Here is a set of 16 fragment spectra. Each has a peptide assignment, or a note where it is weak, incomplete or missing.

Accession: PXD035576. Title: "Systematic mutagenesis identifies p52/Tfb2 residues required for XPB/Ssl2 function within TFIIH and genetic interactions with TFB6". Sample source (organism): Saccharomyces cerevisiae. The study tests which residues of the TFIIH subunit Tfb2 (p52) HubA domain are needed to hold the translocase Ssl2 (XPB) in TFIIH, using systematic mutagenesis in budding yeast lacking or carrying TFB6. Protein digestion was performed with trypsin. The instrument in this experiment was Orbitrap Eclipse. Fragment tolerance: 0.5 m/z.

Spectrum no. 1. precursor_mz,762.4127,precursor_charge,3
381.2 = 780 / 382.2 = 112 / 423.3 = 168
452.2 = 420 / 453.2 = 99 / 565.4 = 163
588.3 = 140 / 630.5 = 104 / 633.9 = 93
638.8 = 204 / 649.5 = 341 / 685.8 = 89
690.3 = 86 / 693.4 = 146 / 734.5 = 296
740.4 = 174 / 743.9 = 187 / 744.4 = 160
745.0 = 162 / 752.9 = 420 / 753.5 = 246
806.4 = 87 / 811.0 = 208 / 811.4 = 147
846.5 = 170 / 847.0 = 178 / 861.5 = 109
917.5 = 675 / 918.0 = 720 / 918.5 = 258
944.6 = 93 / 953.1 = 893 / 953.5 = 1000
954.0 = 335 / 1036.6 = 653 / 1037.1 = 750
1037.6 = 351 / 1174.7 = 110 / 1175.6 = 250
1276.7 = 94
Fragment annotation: 649.5 [y6]; 944.6 [y17 2+]; 1174.7 [b10]; 588.3 [b10 2+]; 381.2 [b3-NH3]; 382.2 [b3-NH3 13C]
Best candidate: KRLITIAHQIEDAFDSVSNK
Reliability: 60%
Other possibilities: something else (confidence 40%)

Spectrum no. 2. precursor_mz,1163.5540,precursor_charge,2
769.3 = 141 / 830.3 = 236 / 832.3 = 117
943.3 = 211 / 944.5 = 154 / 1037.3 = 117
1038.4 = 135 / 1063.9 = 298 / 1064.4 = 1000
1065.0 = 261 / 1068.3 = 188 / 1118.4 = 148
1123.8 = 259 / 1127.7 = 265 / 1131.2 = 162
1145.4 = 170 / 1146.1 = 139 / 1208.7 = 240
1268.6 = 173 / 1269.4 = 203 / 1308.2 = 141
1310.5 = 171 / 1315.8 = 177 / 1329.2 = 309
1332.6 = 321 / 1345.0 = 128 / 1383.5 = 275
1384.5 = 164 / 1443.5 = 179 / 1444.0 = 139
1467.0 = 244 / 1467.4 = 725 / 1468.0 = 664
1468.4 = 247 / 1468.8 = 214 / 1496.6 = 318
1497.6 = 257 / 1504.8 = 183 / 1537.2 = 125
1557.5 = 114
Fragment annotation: 830.3 [y7]; 943.3 [y8 +I]; 1557.5 [y13]; 769.3 [b6]; 1383.5 [b11]; 1496.6 [b12 +I]; 944.5 [y8 13C]; 1384.5 [b11 13C]; 1497.6 [b12 13C]
Best candidate: DYITYLEEQEVIFTDLTAY
Reliability: 60%
Other possibilities: something else (confidence 40%)

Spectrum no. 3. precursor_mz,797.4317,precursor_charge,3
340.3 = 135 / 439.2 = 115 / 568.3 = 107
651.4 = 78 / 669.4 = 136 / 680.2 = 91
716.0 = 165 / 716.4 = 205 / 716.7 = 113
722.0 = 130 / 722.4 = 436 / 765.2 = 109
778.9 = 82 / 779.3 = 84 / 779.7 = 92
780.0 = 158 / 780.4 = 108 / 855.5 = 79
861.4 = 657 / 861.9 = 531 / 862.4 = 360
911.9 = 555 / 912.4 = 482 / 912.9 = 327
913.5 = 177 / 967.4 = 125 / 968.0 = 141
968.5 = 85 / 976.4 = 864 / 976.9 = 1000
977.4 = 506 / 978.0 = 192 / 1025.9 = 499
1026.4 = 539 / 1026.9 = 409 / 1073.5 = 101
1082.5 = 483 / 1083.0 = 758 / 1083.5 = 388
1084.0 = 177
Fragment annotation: 861.4 [y15 2+]; 911.9 [y16 2+ +T]; 976.9 [y17 2+ +E]; 1026.4 [y18 2+ +V]; 1083.0 [y19 2+ +L]; 722.4 [y19 3+]; 340.3 [b3 +LIL]; 439.2 [b4 +V]; 568.3 [b5 +E]; 669.4 [b6 +T]
Best candidate: LILVETPDAQETSLALETYRK
Reliability: 90%
Precursor mass error: -0.3 ppm
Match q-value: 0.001
Source protein: General transcription and DNA repair factor IIH helicase subunit XPD/RAD3 (RAD3, P06839)
Protein positions: 568-588
Order taken from the database: P7-K21

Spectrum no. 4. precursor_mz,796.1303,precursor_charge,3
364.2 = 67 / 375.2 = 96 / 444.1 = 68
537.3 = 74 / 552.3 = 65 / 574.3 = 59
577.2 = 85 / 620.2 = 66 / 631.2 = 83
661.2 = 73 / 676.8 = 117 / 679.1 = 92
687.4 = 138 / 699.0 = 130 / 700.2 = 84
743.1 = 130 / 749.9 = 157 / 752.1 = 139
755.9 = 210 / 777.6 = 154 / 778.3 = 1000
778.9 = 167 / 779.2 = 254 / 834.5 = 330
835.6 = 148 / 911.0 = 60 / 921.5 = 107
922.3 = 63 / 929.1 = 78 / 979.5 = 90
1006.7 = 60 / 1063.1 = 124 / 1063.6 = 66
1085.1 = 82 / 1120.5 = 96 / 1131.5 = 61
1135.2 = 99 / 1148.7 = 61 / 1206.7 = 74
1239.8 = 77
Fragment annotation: 777.6 [y7]; 834.5 [y8 +G]; 921.5 [y9 +S]; 620.2 [y12 2+ +GFL]; 749.9 [y14 2+ +FI]; 1006.7 [y19 2+]; 1063.1 [y20 2+ +L]; 375.2 [b3 +NFL]; 1148.7 [b10]; 1085.1 [b20 2+]; 444.1 [b4-H2O]; 676.8 [y13 2+ or b12 2+]; 1120.5 [b21 2+ or a10]; 835.6 [y8 13C]
Best candidate: NFLSILSIFIGFLSGIIYAVAK
Reliability: 90%
Precursor mass error: -0.9 ppm
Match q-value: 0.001
Source protein: GDP-mannose transporter 1 (VRG4, P40107)
Protein positions: 305-326
Order taken from the database: N1-F2, S4-I8, F9-I10, G11-L13, I16-V20, A21-K22

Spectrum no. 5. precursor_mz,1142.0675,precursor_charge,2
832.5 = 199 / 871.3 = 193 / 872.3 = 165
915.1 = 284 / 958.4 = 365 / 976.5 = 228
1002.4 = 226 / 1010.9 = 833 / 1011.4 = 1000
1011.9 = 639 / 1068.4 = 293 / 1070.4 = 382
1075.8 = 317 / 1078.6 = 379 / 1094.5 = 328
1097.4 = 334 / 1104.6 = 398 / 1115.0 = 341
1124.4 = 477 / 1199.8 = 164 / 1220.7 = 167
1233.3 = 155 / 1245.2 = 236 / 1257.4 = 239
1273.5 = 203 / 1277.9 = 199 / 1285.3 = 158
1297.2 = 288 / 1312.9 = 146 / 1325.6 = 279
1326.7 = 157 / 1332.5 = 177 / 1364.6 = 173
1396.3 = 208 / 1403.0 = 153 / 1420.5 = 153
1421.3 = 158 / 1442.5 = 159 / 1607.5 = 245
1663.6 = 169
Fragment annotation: 871.3 [y7]; 958.4 [y8 +S]; 1273.5 [y11 +MAL]; 1420.5 [y12 +F]; 1663.6 [y14 +GW]; 832.5 [y14 2+]; 1011.4 [y17 2+ +PFL]; 1325.6 [b11]; 1326.7 [b11 13C]; 1421.3 [y12 13C]
Best candidate: YVPFLGWFMALSGTYFLDR
Reliability: 90%
Precursor mass error: -1.3 ppm
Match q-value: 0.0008
Source protein: 1-acyl-sn-glycerol-3-phosphate acyltransferase (SLC1, P33333)
Protein positions: 109-127
Order taken from the database: Y1-V2, P3-L5, G6-W7, M9-L11, G13-R19

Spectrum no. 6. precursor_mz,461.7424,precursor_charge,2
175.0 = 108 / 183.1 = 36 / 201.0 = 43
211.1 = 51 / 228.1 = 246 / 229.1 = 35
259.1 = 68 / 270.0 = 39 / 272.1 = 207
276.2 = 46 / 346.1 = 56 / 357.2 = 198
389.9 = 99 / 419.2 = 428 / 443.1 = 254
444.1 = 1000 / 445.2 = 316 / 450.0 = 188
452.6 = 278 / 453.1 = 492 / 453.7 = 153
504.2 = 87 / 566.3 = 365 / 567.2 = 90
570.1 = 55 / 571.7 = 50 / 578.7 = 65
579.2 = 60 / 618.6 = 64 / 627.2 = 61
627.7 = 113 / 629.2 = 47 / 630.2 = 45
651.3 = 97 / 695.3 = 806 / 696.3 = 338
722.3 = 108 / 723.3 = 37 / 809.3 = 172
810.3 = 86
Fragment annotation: 175.0 [y1 +R]; 272.1 [y2 +P]; 419.2 [y3 +F]; 566.3 [y4 +F]; 695.3 [y5 +E]; 809.3 [y6 +N]; 228.1 [b2 +IN]; 357.2 [b3 +E]; 504.2 [b4 +F]; 651.3 [b5 +F]; 211.1 [b2-NH3]; 453.1 [p-H2O 2+]; 567.2 [y4 13C]; 696.3 [y5 13C]; 810.3 [y6 13C]
Best candidate: INEFFPR
Reliability: 99%
Precursor mass error: -0.7 ppm
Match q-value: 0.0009
Source protein: DNA repair protein RAD2 (RAD2, P07276)
Protein positions: 998-1004
Order taken from the database: none

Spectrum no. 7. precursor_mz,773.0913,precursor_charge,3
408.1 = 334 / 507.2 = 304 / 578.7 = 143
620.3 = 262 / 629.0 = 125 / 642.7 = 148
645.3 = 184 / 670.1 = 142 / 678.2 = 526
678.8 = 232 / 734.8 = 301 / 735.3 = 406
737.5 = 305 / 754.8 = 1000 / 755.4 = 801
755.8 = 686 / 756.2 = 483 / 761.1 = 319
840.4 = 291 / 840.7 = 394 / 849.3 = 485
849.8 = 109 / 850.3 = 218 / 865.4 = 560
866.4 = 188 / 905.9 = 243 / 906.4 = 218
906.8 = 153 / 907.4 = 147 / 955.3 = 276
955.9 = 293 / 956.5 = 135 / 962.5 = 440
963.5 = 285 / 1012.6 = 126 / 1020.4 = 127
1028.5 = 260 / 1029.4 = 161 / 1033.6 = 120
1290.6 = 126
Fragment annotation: 408.1 [y3 +NFK]; 507.2 [y4 +V]; 620.3 [y5 +L]; 865.4 [y8 +SSA]; 1028.5 [y9 +Y]; 578.7 [y10 2+ +Q]; 642.7 [y11 2+ +Q]; 678.2 [y12 2+ +A]; 735.3 [y13 2+ +I]; 962.5 [b9]; 1033.6 [b10 +A]; 645.3 [b12 2+ +QQ]; 849.8 [b16 2+]; 905.9 [b17 2+ +L]; 955.9 [b18 2+ +V]; 1012.6 [b19 2+ +N]; 840.4 [b16-H2O 2+]; 866.4 [y8 13C]; 963.5 [b9 13C]; 1029.4 [y9 13C]
Best candidate: ALGSFLFLIAQQYSSALVNFK
Reliability: 90%
Precursor mass error: +0.1 ppm
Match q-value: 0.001
Source protein: U3 small nucleolar RNA-associated protein 10 (UTP10, P42945)
Protein positions: 1041-1061
Order taken from the database: A1-L8, S14-A16, F20-K21

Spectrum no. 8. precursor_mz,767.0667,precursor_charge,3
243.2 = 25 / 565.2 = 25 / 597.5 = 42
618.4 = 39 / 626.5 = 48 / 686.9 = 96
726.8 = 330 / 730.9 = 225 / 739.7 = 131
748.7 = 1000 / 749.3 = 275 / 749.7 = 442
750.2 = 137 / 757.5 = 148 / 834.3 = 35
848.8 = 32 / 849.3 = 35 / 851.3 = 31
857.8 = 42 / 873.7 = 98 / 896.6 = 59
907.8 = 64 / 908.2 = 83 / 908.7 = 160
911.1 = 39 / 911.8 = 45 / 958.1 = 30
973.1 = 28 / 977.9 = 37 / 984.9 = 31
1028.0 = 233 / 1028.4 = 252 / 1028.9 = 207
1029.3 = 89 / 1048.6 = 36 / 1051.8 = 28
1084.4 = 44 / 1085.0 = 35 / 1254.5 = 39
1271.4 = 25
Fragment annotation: 748.7 [y6]; 1048.6 [y8 +YH]; 1028.0 [y17 2+]; 1085.0 [y18 2+ +I]; 626.5 [b11 2+]; 857.8 [b14 2+ +YHY]; 757.5 [b7-H2O]
Best candidate: MISLCNIIIYSYHYLLDPK
Reliability: 90%
Source protein: General transcription and DNA repair factor IIH helicase subunit XPD/RAD3 (RAD3, P06839)
Protein positions: 199-217

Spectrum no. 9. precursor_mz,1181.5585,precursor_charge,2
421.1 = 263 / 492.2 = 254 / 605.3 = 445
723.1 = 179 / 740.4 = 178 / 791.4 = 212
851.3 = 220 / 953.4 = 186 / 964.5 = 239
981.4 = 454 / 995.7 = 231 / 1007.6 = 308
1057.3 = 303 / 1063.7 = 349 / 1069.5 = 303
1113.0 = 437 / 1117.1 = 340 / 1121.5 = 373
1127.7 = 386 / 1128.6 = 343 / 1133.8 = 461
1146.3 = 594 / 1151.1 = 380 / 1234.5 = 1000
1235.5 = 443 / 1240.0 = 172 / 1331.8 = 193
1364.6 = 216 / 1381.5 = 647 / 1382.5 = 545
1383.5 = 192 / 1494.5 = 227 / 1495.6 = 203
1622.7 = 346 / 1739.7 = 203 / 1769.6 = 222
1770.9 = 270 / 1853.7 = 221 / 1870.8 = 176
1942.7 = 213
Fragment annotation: 421.1 [y4]; 492.2 [y5 +A]; 605.3 [y6 +L]; 791.4 [y8 +SV]; 1234.5 [y12]; 1381.5 [y13 +F]; 1494.5 [y14 +L]; 1622.7 [y15 +Q]; 1769.6 [y16 +F]; 740.4 [b6]; 981.4 [b8 +QL]; 1870.8 [b16]; 1364.6 [y13-NH3]; 723.1 [b6-NH3]; 851.3 [b7-NH3]; 964.5 [b8-NH3]; 1739.7 [b15-H2O]; 1853.7 [b16-NH3]; 953.4 [a8]; 1235.5 [y12 13C]; 1382.5 [y13 13C]; 1495.6 [y14 13C]
Best candidate: DNSLYFQLFNNTNSVLAGNCK
Reliability: 90%
Source protein: Autophagy-related protein 19 (ATG19, P35193)
Protein positions: 270-290

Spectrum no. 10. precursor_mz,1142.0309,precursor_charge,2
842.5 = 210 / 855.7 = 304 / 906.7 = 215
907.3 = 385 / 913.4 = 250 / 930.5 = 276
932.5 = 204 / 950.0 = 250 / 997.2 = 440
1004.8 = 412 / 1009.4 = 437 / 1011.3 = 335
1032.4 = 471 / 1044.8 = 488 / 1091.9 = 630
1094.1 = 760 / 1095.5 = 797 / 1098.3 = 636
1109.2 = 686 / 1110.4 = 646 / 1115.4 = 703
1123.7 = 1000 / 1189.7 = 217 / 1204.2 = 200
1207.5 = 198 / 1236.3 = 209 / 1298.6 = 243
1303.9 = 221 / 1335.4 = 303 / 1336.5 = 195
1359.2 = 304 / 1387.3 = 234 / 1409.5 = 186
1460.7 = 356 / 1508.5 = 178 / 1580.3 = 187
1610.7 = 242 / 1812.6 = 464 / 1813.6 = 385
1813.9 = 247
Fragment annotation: 1011.3 [y8]; 1812.6 [y15]; 906.7 [y15 2+]; 1813.6 [y15 13C]
Best candidate: LEDIPVDDIDFSDLEEQYK
Reliability: 60%
Other possibilities: something else (confidence 40%)

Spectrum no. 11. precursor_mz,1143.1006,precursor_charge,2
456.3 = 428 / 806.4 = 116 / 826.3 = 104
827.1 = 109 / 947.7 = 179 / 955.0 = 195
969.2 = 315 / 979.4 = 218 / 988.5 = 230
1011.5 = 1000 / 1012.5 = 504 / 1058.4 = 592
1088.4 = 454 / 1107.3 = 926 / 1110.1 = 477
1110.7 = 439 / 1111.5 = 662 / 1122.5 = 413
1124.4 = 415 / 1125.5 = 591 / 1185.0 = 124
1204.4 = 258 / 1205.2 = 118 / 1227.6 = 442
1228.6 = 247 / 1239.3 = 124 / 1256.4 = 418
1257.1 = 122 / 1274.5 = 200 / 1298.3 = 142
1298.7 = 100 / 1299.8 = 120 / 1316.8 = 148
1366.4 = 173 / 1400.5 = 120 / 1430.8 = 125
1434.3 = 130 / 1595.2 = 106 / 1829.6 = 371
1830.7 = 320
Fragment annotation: 456.3 [y4]; 1011.5 [y9]; 1227.6 [y11 +SE]; 1298.7 [y12 +A]; 1058.4 [b10]; 1274.5 [b12 +SE]; 1256.4 [b12-H2O]; 1012.5 [y9 13C]; 1228.6 [y11 13C]
Best candidate: TVLIDESTQASEPECLIPIVK
Reliability: 60%
Other possibilities: something else (confidence 40%)

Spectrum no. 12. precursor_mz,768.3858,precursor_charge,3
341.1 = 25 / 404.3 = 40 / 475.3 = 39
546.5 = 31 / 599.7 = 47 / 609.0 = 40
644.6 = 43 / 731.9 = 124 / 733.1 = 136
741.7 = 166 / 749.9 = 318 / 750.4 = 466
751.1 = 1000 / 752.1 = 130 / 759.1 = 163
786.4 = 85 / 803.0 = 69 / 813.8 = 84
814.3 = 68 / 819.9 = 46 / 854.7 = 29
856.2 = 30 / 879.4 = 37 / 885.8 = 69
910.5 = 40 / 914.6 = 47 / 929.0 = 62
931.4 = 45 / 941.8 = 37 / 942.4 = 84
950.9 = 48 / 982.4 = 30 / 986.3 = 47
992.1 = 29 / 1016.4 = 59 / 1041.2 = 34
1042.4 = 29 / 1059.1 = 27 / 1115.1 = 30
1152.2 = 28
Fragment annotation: 404.3 [y4]; 475.3 [y5 +A]; 942.4 [y18 2+]; 879.4 [b16 2+]; 813.8 [b15-H2O 2+]; 750.4 [a7]
Best candidate: DSAFIEDDVFYAISALAASLGK
Reliability: 90%
Precursor mass error: -0.6 ppm
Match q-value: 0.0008
Source protein: Importin subunit beta-1 (KAP95, Q06142)
Protein positions: 610-631
Order taken from the database: D1-F4, I5-L16, S19-K22

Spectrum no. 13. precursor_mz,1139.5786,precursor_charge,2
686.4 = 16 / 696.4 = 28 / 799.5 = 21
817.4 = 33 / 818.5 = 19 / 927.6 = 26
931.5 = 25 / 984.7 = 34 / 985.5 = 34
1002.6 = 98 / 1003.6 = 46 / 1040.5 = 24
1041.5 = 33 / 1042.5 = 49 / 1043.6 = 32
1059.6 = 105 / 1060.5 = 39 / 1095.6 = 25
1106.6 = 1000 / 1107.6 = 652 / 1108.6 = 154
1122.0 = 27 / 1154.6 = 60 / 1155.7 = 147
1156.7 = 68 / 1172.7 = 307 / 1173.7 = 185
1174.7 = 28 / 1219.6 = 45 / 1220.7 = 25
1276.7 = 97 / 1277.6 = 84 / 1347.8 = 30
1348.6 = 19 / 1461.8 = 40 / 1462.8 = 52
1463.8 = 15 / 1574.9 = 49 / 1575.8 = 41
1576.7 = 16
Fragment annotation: 696.4 [y5]; 1106.6 [y9]; 1219.6 [y10 +L]; 1276.7 [y11 +G]; 1347.8 [y12 +A]; 1461.8 [y13 +N]; 1574.9 [y14 +I]; 817.4 [b7]; 931.5 [b8 +N]; 1002.6 [b9 +A]; 1059.6 [b10 +G]; 1172.7 [b11 +L]; 686.4 [b6-H2O]; 799.5 [b7-H2O]; 984.7 [b9-H2O]; 1041.5 [b10-H2O]; 1042.5 [b10-NH3]; 1154.6 [b11-H2O]; 1155.7 [b11-NH3]; 818.5 [b7 13C]; 1003.6 [b9 13C]; 1043.6 [b10-NH3 13C]; 1060.5 [b10 13C]; 1107.6 [y9 13C]; 1156.7 [b11-NH3 13C]; 1173.7 [b11 13C]; 1220.7 [y10 13C]; 1277.6 [y11 13C]; 1575.8 [y14 13C]
Best candidate: VFQETVINAGLPPSEFWSTR
Reliability: 90%
Precursor mass error: -0.1 ppm
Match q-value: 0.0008
Source protein: General transcription and DNA repair factor IIH subunit TFB1 (TFB1, P32776)
Protein positions: 194-213
Order taken from the database: V1-V6, P12-E15, F16-R20

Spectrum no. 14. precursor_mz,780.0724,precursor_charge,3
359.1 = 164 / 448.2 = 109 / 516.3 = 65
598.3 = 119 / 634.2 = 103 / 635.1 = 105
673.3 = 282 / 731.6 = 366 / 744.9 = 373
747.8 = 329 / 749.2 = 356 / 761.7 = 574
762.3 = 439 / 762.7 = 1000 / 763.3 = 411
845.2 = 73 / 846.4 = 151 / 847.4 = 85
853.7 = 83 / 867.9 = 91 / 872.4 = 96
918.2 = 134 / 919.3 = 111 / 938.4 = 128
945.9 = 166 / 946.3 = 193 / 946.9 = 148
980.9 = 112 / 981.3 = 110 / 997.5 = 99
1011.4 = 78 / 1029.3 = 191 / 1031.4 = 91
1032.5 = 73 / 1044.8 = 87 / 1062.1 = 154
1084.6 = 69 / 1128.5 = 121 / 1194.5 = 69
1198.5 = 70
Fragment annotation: 448.2 [y4]; 846.4 [y8]; 1031.4 [y10 +NA]; 516.3 [y10 2+]; 1194.5 [b11]; 598.3 [b11 2+]; 946.3 [b18 2+]; 938.4 [a9]; 1032.5 [y10 13C]
Best candidate: [-17.0265]-QTFHALSPTDLINAANNVTLSK
Reliability: 60%
Other possibilities: something else (confidence 40%)

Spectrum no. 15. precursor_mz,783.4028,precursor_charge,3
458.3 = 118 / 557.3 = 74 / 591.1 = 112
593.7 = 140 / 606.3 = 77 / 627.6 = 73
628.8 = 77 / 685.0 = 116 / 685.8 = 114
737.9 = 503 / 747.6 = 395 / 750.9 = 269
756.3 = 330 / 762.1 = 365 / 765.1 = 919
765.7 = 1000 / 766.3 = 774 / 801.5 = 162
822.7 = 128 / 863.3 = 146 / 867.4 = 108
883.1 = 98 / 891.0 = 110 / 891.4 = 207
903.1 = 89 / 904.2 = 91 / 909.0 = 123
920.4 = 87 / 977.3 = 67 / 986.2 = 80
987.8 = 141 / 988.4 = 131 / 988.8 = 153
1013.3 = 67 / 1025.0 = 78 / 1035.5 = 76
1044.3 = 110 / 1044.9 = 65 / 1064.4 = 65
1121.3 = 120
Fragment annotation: 863.3 [y7]; 1025.0 [y17 2+]; 557.3 [b5]; 593.7 [b10 2+]; 987.8 [b17 2+]; 1044.3 [b18 2+ +I]; 685.0 [b12-H2O 2+]; 1035.5 [b18-H2O 2+]
Best candidate: VSNQQM[+15.9949]LQQLSLVM[+15.9949]DNLINK
Reliability: 90%
Precursor mass error: -0.4 ppm
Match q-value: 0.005
Source protein: General transcription and DNA repair factor IIH subunit TFB1 (TFB1, P32776)
Protein positions: 464-483
Order taken from the database: V1-N3, M6-L10, S11-V13, M14-L17, N19-K20

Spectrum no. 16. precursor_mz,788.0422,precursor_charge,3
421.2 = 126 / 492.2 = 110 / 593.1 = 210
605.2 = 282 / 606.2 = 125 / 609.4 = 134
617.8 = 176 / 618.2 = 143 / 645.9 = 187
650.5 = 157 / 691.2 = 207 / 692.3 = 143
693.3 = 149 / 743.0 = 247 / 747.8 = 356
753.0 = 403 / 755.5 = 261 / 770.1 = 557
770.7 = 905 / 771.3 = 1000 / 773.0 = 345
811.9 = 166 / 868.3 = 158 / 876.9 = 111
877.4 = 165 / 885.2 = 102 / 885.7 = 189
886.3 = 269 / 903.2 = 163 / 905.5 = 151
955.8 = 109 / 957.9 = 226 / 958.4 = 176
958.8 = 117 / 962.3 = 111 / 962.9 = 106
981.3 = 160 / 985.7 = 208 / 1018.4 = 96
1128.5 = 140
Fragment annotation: 421.2 [y4]; 492.2 [y5 +A]; 605.2 [y6 +L]; 905.5 [y9 +NSV]; 617.8 [y12 2+ +NNT]; 691.2 [y13 2+ +F]; 747.8 [y14 2+ +L]; 811.9 [y15 2+ +Q]; 885.7 [y16 2+ +F]; 593.1 [b5]; 868.3 [b7 +FQ]; 981.3 [b8 +L]; 1128.5 [b9 +F]; 606.2 [y6 13C]
Best candidate: DNSLYFQLFNNTNSVLAGNCK
Reliability: 90%
Source protein: Autophagy-related protein 19 (ATG19, P35193)
Protein positions: 270-290